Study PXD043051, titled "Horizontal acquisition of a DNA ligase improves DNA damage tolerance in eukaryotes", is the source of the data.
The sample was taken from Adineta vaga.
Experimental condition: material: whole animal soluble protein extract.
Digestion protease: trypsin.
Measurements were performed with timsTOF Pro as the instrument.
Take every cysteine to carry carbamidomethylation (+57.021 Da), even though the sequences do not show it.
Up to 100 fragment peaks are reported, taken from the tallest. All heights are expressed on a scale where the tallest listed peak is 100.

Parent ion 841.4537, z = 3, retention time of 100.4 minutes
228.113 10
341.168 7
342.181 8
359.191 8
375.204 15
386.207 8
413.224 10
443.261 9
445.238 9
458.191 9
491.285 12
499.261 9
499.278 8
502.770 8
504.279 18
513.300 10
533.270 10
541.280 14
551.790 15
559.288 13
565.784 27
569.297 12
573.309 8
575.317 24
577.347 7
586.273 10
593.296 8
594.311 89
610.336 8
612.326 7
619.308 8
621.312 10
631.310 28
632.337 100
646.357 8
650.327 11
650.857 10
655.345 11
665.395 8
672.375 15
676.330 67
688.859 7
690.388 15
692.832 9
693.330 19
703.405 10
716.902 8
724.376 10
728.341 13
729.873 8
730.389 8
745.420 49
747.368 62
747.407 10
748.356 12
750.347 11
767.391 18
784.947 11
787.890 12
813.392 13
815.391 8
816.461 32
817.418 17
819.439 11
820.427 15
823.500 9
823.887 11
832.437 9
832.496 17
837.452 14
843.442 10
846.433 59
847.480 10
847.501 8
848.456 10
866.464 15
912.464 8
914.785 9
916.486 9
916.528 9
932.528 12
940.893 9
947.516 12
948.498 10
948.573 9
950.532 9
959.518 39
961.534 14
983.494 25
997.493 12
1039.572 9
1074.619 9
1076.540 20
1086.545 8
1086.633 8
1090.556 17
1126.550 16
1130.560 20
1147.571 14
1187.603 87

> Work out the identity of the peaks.
375.20 (b3+); 386.21 (internal LSQG); 504.28 (y4+); 559.29 (b5-H2O+); 594.31 (y11++); 619.31 (y5+); 650.86 (y12++); 672.38 (b6-H2O+); 676.33 (y6+); 690.39 (b6+); 747.37 (y7+); 819.44 (b7-H2O+); 820.43 (b7-NH3+); 837.45 (b7+); 843.44 (y16++); 846.43 (y8+); 932.53 (b8-H2O+); 950.53 (b8+); 959.52 (y9+); 1090.56 (y10+); 1187.60 (y11+)

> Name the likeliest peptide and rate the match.
NFLTTLFLSQGIPMLVAGDELSR, probability 99%

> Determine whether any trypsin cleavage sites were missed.
No site was missed.

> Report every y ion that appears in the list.
y4, y5, y6, y7, y8, y9, y10, y11, y12 and y16.